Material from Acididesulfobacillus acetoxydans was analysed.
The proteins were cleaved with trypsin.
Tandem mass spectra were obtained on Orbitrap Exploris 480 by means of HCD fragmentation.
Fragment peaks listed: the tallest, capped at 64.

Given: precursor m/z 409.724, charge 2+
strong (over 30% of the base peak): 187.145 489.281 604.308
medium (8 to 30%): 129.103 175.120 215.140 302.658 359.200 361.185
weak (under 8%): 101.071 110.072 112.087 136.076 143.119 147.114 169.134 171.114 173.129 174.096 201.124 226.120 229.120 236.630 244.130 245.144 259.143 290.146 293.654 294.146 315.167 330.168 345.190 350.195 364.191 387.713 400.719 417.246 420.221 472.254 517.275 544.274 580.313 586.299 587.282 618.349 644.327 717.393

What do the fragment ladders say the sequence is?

Given a precursor m/z of 409.724 and a charge of 2+, the neutral mass equals 817.433 Da.

y ions, from the C-terminus, starting at water plus a proton (19.018):
y1 175.120: +156.102 = R
y2 290.146: +115.026 = D
y3 361.185: +71.039 = A
y4 489.281: +128.096 = K
y5 604.308: +115.027 = D
y6 717.393: +113.085 = L/I
MH+ minus the last y ion: 101.05 = T

We read the b series from the N-terminus, starting from a proton (1.007):
b2 215.140: +214.133 = perhaps L/I + T (order unknown)
b3 330.168: +115.028 = D
b 644.327: +314.159 = perhaps K + W (order unknown)
The last b ion falls 156.10 short of MH+ minus water, which corresponds to R

The spectrum matches TLDKADR, whose calculated mass is 817.429 Da. These steps cannot tell L from I.

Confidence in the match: 99%
Peak identities: imm. R-NH3 at 112.09; y1 at 175.12; a2 at 187.15; int. LD-CO at 201.12; b2 at 215.14; int. LD at 229.12; y4-NH3++ at 236.63; int. DK at 244.13; y4++ at 245.14; y2 at 290.15; y5-H2O++ at 293.65; y5-NH3++ at 294.15; y5++ at 302.66; int. DKA at 315.17; b3 at 330.17; y6-H2O++ at 350.20; y6++ at 359.20; y3 at 361.19; prec-H2O++ at 400.72; y4-NH3 at 472.25; y4 at 489.28; y5-H2O at 586.30; y5-NH3 at 587.28; y5 at 604.31; b6 at 644.33; y6 at 717.39